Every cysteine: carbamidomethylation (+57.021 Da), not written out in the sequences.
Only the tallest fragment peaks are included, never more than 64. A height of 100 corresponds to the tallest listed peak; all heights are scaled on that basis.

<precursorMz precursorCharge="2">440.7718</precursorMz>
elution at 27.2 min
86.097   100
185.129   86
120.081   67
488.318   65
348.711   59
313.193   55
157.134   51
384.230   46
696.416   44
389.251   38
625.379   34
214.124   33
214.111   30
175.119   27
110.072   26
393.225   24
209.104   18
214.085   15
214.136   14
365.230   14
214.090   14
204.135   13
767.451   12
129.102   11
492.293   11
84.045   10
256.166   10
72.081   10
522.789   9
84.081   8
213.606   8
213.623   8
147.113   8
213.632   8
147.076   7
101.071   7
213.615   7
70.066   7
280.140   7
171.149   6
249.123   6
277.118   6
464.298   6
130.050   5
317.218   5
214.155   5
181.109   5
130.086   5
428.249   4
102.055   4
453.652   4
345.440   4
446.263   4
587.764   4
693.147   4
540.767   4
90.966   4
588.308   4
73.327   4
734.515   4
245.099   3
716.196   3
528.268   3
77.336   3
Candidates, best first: {"IAAHVTIR": "firm"}
Calculated mass: 879.5290 Da
Bond coverage: 6 of 7
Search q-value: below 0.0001
Protein: Large subunit ribosomal protein L11 (CNAG_07839, J9VV50)
Position in protein: 67-74
Taxon: Cryptococcus neoformans
Peak identities:
86.097   100 "L/I immonium"
185.129   86 "b(2)"
120.081   67 "?"
488.318   65 "y(4)"
348.711   59 "y(6)^2+"
313.193   55 "y(5)^2+"
157.134   51 "a(2)"
384.230   46 "y(7)^2+"
696.416   44 "y(6)"
389.251   38 "y(3)"
625.379   34 "y(5)"
214.124   33 "?"
214.111   30 "?"
175.119   27 "y(1)"
110.072   26 "H immonium"
393.225   24 "b(4)"
209.104   18 "internal AH"
214.085   15 "?"
214.136   14 "?"
365.230   14 "a(4)"
214.090   14 "?"
204.135   13 "?"
767.451   12 "y(7)"
129.102   11 "?"
492.293   11 "b(5)"
84.045   10 "?"
256.166   10 "b(3)"
72.081   10 "V immonium"
522.789   9 "?"
84.081   8 "?"
213.606   8 "?"
213.623   8 "?"
147.113   8 "?"
213.632   8 "?"
147.076   7 "?"
101.071   7 "?"
213.615   7 "?"
70.066   7 "?"
280.140   7 "internal AAH"
171.149   6 "?"
249.123   6 "?"
277.118   6 "?"
464.298   6 "a(5)"
130.050   5 "?"
317.218   5 "?"
214.155   5 "?"
181.109   5 "internal AH-CO"
130.086   5 "?"
428.249   4 "?"
102.055   4 "?"
453.652   4 "?"
345.440   4 "?"
446.263   4 "?"
587.764   4 "?"
693.147   4 "?"
540.767   4 "?"
90.966   4 "?"
588.308   4 "?"
73.327   4 "?"
734.515   4 "?"
245.099   3 "?"
716.196   3 "?"
528.268   3 "?"
77.336   3 "?"

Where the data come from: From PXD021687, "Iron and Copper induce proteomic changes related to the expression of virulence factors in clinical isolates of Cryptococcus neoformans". Source organism: Cryptococcus neoformans VNI. The sample: strain: clinical isolate 2807 (VNI); material: cytoplasmic protein extract of yeast cells; medium: minimal medium. The peptides come from proteins digested with trypsin. The experiment used Q Exactive HF as its mass spectrometer.